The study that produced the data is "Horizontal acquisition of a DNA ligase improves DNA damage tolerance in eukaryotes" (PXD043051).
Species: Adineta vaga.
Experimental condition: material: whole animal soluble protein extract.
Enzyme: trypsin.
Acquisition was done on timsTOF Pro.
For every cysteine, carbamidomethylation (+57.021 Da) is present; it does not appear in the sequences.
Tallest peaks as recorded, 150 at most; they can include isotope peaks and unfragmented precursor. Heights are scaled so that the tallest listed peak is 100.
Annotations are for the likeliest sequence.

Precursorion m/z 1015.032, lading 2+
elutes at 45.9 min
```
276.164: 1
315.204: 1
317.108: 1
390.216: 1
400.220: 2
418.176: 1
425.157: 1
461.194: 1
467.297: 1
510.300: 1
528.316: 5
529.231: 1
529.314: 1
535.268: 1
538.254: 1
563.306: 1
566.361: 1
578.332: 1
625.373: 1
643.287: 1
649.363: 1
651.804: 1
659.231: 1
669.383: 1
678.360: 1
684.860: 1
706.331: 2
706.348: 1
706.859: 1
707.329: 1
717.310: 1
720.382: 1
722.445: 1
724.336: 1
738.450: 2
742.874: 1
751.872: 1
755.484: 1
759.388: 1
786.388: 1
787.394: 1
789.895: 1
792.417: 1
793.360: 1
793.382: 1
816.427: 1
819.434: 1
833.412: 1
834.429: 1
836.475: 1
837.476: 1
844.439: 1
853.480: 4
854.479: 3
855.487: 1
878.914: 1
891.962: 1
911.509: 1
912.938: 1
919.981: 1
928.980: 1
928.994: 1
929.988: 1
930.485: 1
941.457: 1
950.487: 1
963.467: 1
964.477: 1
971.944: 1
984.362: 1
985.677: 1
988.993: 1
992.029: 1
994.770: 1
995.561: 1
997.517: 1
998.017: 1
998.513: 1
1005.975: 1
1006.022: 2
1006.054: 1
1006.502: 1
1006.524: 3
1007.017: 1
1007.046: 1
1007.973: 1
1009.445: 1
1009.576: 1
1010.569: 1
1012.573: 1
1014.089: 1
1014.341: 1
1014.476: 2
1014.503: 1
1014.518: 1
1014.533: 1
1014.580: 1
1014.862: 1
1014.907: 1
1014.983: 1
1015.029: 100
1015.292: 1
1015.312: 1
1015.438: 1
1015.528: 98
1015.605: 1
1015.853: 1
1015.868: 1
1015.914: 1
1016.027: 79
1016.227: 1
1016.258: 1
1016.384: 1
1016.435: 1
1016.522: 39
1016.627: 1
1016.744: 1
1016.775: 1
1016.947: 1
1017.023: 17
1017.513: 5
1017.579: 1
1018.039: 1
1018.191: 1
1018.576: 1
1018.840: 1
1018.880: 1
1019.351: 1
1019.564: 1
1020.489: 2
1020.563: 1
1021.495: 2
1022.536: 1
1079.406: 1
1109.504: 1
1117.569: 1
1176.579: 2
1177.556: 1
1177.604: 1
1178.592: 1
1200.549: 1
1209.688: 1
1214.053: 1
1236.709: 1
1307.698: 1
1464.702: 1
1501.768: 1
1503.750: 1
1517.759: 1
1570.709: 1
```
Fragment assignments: y2 +TR 276.164; y4 +CV 535.268; y7 +GGG 706.331; y8 +S 793.360; y10 +GL 963.467; y11 +G 1020.489; y13 +GV 1176.579; y16 +PLD 1501.768; y20^2 928.980; b5 400.220; b6 +K 528.316; b7 +P 625.373; b8 +L 738.450; b9 +D 853.480; b11 +GV 1009.576; b14 +GGL 1236.709; y16-17^2 742.874; y19-17^2 891.962; y20-18^2 919.981; b6-18 510.300; precursor-18^2 1006.022; precursor-17^2 1006.502; precursor^2 1015.029; int. GCVT 418.176; y7 iso1 707.329; b9 iso1 854.479; b9 iso2 855.487; y10 iso1 964.477; precursor-18^2 iso1 1006.524; precursor-18^2 iso2 1007.017; y11 iso1 1021.495
Top hit: ATGLGKPLDGVGGLSGGGCVTR
ID confidence: very high
Molecular formula: C84H145N27O29S; Theoretical neutral mass: 2028.0422 Da; Cleavages seen: 12 of 21; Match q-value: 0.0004; Neutral mass: 2028.049 Da